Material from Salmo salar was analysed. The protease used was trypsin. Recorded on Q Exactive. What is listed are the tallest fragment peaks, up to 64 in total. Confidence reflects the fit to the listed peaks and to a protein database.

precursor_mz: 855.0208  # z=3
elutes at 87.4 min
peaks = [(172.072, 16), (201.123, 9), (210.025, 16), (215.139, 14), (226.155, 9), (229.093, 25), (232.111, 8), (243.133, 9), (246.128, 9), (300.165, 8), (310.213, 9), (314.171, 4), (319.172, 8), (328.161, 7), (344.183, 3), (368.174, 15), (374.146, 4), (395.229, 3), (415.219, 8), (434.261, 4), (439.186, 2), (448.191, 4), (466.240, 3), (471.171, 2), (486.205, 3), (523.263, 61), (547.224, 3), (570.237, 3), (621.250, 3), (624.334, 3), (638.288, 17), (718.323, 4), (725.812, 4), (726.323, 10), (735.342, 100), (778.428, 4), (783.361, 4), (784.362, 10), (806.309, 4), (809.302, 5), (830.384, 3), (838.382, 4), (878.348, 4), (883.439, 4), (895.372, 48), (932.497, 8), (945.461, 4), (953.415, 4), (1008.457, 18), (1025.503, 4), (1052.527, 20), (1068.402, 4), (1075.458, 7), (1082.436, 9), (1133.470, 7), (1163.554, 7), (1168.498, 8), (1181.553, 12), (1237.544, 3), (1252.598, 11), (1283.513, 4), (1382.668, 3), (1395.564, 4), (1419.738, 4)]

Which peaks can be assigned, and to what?
319.172 = y(3) | 466.240 = y(4) | 523.263 = y(5) | 638.288 = y(6) | 735.342 = y(7) | 368.174 = y(7)(2+) | 895.372 = y(8) | 448.191 = y(8)(2+) | 1008.457 = y(9) | 1283.513 = y(11) | 172.072 = b(2) | 229.093 = b(3) | 328.161 = b(4) | 830.384 = b(8) | 1133.470 = b(11) | 1395.564 = b(13) | 878.348 = y(8)-17 | 439.186 = y(8)-18(2+) | 570.237 = b(6)-17 | 300.165 = a(4) | 374.146 = int(GGVC[Carbamidomethyl])

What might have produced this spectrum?
NGGVC[Carbamidomethyl]VKDGMDFDC[Carbamidomethyl]LC[Carbamidomethyl]PDGFSGR (0.99)

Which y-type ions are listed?
y3, y4, y5, y6, y7, y8, y9 and y11.

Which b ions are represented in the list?
b2, b3, b4, b8, b11 and b13.

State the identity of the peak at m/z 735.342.
m/z: 735.342 | Ion: y(7) | Description: the last 7 residues (PDGFSGR), charge 1+